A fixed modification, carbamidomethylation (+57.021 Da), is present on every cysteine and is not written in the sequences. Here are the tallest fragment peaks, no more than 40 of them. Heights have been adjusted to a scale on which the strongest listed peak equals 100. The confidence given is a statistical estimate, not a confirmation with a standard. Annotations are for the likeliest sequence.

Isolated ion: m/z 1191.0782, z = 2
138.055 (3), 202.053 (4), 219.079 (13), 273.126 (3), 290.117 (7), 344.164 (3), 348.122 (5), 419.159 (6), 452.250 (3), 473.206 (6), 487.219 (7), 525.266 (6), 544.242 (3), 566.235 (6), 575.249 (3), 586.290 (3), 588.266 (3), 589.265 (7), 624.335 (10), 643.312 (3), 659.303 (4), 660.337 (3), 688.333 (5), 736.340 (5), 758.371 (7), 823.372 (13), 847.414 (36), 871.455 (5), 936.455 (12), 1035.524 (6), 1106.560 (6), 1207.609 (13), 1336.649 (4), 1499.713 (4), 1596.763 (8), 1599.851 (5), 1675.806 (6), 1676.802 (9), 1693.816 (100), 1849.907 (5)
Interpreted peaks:
m/z 566.24: y5
m/z 736.34: y7
m/z 823.37: y8
m/z 936.46: y9
m/z 1035.52: y10
m/z 1106.56: y11
m/z 1207.61: y12
m/z 1336.65: y13
m/z 1499.71: y14
m/z 1596.76: y15
m/z 1693.82: y16
m/z 847.41: y16^2
m/z 1849.91: y18
m/z 219.08: b2
m/z 290.12: b3
m/z 419.16: b4
m/z 589.27: b6
m/z 688.33: b7
m/z 1675.81: y16-H2O
m/z 1676.80: y16-NH3
m/z 525.27: b6-CH4SO
m/z 624.34: b7-CH4SO
m/z 660.34: a7
m/z 348.12: int(M[Oxidation]AE)
m/z 487.22: int(PPYE)
m/z 588.27: int(PPYET)
m/z 659.30: int(PPYETA)
Likeliest peptide: AM[Oxidation]AELGVPPYETAVISGIGCSSR
Estimated confidence: 0.99
Modifications: oxidation on M2
Theoretical neutral mass: 2380.1403 Da
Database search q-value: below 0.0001

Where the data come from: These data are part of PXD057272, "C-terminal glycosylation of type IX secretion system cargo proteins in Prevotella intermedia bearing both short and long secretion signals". The analysed material came from Prevotella intermedia ATCC 25611 = DSM 20706. Conditions of this sample: strain: ATCC 25611; medium: brain-heart infusion and tryptic soy broth with hemin, vitamin K and cysteine; time: 24 h growth. Protein cleavage by trypsin. Instrument | Orbitrap Fusion Lumos.